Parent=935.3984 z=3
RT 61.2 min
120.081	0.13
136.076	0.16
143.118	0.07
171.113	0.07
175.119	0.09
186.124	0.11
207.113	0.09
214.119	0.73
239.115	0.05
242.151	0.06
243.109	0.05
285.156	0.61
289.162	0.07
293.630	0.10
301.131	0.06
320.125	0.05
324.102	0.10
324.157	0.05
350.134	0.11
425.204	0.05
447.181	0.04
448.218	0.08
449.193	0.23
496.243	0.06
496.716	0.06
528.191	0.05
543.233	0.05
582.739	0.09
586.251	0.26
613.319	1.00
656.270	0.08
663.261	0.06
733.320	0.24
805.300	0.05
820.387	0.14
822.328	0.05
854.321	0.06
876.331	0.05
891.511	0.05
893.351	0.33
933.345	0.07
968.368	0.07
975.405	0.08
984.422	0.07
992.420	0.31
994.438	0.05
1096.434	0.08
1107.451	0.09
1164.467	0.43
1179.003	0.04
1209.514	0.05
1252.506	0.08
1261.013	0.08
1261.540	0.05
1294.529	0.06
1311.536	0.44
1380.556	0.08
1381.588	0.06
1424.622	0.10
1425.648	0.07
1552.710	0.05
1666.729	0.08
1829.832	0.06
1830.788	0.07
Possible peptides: {"(carb)-GLAYC(cam)ETHYNQLFGDVC(cam)FHC(cam)NR": "99%"}
Modified residues: carbamylation on the N-terminus, carbamidomethylation on C5, carbamidomethylation on C17 and carbamidomethylation on C20; Calculated mass: 2803.1690 Da; Species: Homo sapiens; Precursor neutral mass: 2803.173 Da; Residues whose order the peaks leave open: G1-L2, C5-H8
Peak identities:
120.081	0.13 Imm-F
136.076	0.16 Imm-Y
143.118	0.07 ?
171.113	0.07 ?
175.119	0.09 y1
186.124	0.11 a2
207.113	0.09 ?
214.119	0.73 b2
239.115	0.05 TH internal
242.151	0.06 QL internal
243.109	0.05 NQ internal
285.156	0.61 b3
289.162	0.07 y2
293.630	0.10 y4^2
301.131	0.06 HY internal
320.125	0.05 FGD internal
324.102	0.10 YC(cam) internal
324.157	0.05 ?
350.134	0.11 ?
425.204	0.05 ?
447.181	0.04 y6^2
448.218	0.08 b4
449.193	0.23 y3
496.243	0.06 ?
496.716	0.06 y7^2
528.191	0.05 C(cam)ETH internal
543.233	0.05 HYNQ internal
582.739	0.09 y9^2
586.251	0.26 y4
613.319	1.00 ?
656.270	0.08 y10^2
663.261	0.06 ?
733.320	0.24 y5
805.300	0.05 ?
820.387	0.14 ?
822.328	0.05 ?
854.321	0.06 ?
876.331	0.05 y6-NH3
891.511	0.05 ?
893.351	0.33 y6
933.345	0.07 ?
968.368	0.07 ?
975.405	0.08 b8
984.422	0.07 ?
992.420	0.31 y7
994.438	0.05 ?
1096.434	0.08 ?
1107.451	0.09 y8
1164.467	0.43 y9
1179.003	0.04 ?
1209.514	0.05 ?
1252.506	0.08 b10
1261.013	0.08 ?
1261.540	0.05 ?
1294.529	0.06 ?
1311.536	0.44 y10
1380.556	0.08 b11
1381.588	0.06 ?
1424.622	0.10 y11
1425.648	0.07 ?
1552.710	0.05 ?
1666.729	0.08 y13
1829.832	0.06 ?
1830.788	0.07 ?

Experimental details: The specimen is from Homo sapiens. The sample: clinical group: histologically normal; time: adult; material: monocytes; extract: basic reversed-phase peptide fractionation; method: basic reversed-phase fractionation, LTQ Orbitrap Elite; fraction: 22. Proteolysis: trypsin. Dissociation method: HCD.